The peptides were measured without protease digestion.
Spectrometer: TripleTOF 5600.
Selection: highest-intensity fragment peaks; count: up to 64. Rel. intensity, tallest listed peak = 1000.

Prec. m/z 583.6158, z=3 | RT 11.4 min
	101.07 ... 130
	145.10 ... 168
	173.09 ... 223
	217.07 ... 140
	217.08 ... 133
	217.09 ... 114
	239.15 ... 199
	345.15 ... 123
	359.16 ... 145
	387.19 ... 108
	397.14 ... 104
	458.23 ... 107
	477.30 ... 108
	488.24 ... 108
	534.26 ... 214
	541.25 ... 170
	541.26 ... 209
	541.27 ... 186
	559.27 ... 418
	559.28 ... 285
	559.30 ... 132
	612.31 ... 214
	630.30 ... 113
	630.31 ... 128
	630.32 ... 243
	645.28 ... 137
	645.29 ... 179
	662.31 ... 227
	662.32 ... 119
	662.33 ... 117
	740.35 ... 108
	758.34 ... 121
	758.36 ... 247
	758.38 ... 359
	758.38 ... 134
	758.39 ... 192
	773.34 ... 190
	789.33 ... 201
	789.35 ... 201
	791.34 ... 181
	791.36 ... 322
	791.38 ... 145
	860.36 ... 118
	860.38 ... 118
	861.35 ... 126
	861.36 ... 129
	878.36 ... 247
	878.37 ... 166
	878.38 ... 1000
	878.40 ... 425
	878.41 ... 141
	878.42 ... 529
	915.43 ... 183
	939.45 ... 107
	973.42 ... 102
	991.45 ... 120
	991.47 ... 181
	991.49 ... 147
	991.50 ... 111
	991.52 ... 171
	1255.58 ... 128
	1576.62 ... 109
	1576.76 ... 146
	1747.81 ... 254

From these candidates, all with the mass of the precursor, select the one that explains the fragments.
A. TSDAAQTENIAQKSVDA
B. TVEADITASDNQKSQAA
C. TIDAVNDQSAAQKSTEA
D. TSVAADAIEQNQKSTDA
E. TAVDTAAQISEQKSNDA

E, i.e. TAVDTAAQISEQKSNDA.

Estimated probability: 0.99
Annotated peaks:
y5 534.26
y6 662.31
y7 791.36
y8 878.38
y9 991.47
y15 1576.76
b2 173.09
b4 387.19
b5 488.24
b6 559.27
b7 630.31
b8 758.38
y6-NH3 645.28
y7-H2O 773.34
y8-H2O 860.38
y8-NH3 861.36
b6-H2O 541.26
b7-H2O 612.31
b8-H2O 740.35
a2 145.10
int QISE 458.23
imm Q 101.07